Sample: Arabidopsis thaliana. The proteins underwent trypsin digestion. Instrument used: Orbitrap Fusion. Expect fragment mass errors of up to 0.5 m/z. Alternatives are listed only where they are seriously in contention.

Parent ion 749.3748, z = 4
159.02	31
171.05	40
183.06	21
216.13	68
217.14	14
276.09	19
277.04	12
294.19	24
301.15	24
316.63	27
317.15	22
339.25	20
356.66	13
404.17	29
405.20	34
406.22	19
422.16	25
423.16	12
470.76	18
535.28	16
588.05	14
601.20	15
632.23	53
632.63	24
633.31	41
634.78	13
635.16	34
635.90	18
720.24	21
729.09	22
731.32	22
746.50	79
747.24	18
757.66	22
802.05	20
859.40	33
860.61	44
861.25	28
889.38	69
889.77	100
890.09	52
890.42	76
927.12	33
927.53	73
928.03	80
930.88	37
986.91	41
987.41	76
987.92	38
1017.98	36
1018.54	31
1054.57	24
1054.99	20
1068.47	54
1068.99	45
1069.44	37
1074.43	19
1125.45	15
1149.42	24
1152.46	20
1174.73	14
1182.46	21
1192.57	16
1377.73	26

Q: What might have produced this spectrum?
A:
- SGALSMTRDETPFSHGQGLYINPIQFK 0.99

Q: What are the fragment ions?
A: {"216.13": "b3", "276.09": "y2-H2O", "294.19": "y2", "301.15": "a4", "316.63": "y5++", "404.17": "y3-H2O", "422.16": "y3", "535.28": "y4", "632.23": "y5", "731.32": "y19+++", "746.50": "y6", "859.40": "y7", "860.61": "y22+++", "889.77": "y23+++", "927.53": "y24+++", "930.88": "b18++", "987.41": "b19++", "1068.47": "b20++", "1125.45": "b21++", "1149.42": "b11", "1182.46": "b22++", "1192.57": "y10", "1377.73": "y12"}

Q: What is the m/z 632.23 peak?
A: m/z 632.23 is assigned as y5, that is, the last 5 residues (PIQFK), charge 1+.

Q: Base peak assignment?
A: The signal at m/z 889.77 corresponds to y23+++, namely the last 23 residues (SMTRDETPFSHGQGLYINPIQFK), charge 3+.

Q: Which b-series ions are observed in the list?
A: b3, b11, b18, b19, b20, b21 and b22.